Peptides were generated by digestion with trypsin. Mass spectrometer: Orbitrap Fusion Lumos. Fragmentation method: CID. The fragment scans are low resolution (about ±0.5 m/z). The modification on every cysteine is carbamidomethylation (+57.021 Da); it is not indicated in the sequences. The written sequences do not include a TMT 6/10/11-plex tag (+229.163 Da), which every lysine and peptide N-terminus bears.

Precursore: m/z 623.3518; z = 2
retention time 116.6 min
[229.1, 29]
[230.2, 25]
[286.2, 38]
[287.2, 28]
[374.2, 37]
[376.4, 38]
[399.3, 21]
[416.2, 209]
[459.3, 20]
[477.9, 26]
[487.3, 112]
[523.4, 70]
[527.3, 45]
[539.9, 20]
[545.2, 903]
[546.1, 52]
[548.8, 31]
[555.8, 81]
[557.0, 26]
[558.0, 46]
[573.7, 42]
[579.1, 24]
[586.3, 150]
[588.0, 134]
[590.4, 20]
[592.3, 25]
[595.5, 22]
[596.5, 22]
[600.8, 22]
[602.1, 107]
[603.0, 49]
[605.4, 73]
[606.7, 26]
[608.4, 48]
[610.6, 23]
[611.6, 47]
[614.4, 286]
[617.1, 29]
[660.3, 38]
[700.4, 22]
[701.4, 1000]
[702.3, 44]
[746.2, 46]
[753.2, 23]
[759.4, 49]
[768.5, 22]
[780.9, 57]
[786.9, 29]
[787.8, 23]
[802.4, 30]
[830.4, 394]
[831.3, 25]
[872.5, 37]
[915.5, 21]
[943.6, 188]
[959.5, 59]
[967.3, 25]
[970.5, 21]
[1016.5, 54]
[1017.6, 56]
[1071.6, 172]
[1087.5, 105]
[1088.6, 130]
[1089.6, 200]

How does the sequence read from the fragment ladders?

Given a precursor m/z of 623.3518 and a charge of 2+, the neutral mass equals 1244.689 Da.

y fragments, read from the C-terminus, starting with one water and one proton (19.018):
y(n) 416.2: +397.2 = a stretch of undetermined residues
y(n) 545.2: +129.0 = E
y(n) 660.3: +115.1 = D
y(n) 759.4: +99.1 = V
y(n) 872.5: +113.1 = L/I
y(n) 959.5: +87.0 = S
Subtracting the last y ion from MH+: 286.2 = G with the terminal +229.16

The b series goes from the N-terminus, and its starting value is a proton (1.007):
b1 287.2: +286.2 = G with the terminal +229.16
b2 374.2: +87.0 = S
b3 487.3: +113.1 = L/I
b4 586.3: +99.0 = V
b5 701.4: +115.1 = D
b6 830.4: +129.0 = E
b7 943.6: +113.2 = L/I
b8 1071.6: +128.0 = Q
The whole peptide (MH+ - H2O) lies 156.1 above the last b ion, matching R

Matched peptide: GSLVDEIQR. Calculated mass: 1244.693 Da. Caveat: nothing in these steps tells L from I.

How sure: very high
Fragment ions: y3 +IQR 416.2 | y4 +E 545.2 | y5 +D 660.3 | y6 +V 759.4 | y7 +L 872.5 | y8 +S 959.5 | b1 +G 287.2 | b2 +S 374.2 | b3 +L 487.3 | b4 +V 586.3 | b5 +D 701.4 | b6 +E 830.4 | b7 +I 943.6 | b8 +Q 1071.6 | y2-NH3 286.2 | y4-H2O 527.3 | a3 459.3 | a7 915.5 | precursor-H2O 2+ 614.4 | y4 isotope 546.1 | b5 isotope 702.3 | b6 isotope 831.3